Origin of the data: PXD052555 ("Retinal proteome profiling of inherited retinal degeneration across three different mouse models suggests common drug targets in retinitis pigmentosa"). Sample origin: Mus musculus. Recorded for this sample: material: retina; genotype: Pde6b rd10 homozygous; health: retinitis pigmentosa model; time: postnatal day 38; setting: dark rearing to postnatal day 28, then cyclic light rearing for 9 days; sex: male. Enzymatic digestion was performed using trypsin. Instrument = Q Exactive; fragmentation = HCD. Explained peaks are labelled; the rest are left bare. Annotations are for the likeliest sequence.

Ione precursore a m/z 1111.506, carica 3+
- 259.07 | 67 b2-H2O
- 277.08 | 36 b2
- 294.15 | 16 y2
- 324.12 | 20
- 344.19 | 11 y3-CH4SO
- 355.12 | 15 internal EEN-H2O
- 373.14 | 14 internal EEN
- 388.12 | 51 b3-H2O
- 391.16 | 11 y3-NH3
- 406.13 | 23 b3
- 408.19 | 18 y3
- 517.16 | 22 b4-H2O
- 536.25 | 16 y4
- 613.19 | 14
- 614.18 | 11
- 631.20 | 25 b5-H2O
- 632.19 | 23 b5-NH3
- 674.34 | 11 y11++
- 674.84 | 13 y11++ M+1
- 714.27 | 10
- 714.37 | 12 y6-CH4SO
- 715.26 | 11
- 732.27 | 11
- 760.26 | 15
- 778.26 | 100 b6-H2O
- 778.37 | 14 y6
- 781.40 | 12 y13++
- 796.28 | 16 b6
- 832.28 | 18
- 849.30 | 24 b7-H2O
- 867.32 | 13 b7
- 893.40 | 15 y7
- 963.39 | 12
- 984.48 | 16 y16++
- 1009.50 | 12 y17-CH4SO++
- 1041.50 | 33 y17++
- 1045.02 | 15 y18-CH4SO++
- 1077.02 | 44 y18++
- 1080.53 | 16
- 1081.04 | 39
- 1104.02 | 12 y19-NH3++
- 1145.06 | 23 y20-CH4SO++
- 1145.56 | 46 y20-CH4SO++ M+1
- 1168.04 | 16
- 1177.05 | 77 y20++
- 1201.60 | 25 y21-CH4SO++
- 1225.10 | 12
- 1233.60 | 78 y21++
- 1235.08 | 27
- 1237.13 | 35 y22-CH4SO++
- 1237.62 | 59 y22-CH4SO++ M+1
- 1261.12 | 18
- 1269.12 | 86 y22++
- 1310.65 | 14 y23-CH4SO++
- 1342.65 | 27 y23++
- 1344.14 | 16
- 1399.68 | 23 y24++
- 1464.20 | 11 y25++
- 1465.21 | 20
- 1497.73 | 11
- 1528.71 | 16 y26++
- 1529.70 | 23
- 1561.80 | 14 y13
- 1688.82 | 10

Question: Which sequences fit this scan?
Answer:
* EM[Oxidation]EENFALEAANYQDTIGRLQDEIQNM[Oxidation]K | confident

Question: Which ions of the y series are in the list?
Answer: y2, y3, y4, y6, y7, y11, y13, y16, y17, y18, y20, y21, y22, y23, y24, y25 and y26.